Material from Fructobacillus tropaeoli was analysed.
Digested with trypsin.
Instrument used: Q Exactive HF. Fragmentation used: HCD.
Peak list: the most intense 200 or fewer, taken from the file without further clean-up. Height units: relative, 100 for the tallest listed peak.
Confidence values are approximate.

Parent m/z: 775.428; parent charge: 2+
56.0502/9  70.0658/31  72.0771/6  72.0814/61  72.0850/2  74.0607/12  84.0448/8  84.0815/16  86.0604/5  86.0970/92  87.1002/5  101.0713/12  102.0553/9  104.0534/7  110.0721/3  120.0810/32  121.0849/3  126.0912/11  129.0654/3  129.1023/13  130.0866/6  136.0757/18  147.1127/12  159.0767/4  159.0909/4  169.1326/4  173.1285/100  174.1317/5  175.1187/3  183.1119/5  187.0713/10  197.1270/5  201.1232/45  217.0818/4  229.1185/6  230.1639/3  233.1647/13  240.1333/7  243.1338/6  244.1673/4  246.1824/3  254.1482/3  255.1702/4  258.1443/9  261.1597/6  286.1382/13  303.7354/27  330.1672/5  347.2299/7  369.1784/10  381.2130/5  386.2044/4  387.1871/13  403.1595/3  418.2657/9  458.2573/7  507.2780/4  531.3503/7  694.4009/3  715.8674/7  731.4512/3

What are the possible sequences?
TVEGVIEQYLATVK
Confidence: very high, 99%

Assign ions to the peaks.
- a2, 173.1285
- immonium L/I, 86.0970
- immonium V, 72.0814
- b2, 201.1232
- immonium Y, 136.0757
- immonium K-NH3, 84.0815
- y1-H2O, 129.1023
- int(VEG), 286.1382
- b4, 387.1871
- a1, 74.0607
- immonium Q, 101.0713
- y1, 147.1127
- int(EG), 187.0713
- b4-H2O, 369.1784
- y4, 418.2657
- immonium E, 102.0553
- immonium E-H2O, 84.0448
- y3, 347.2299
- y5, 531.3503
- y1-NH3, 130.0866
- int(VE), 229.1185
- int(IE), 243.1338
- a2 13C, 174.1317
- b3, 330.1672
- b2-H2O, 183.1119
- immonium L/I 13C, 87.1002
- int(EG-CO), 159.0767
- y2, 246.1824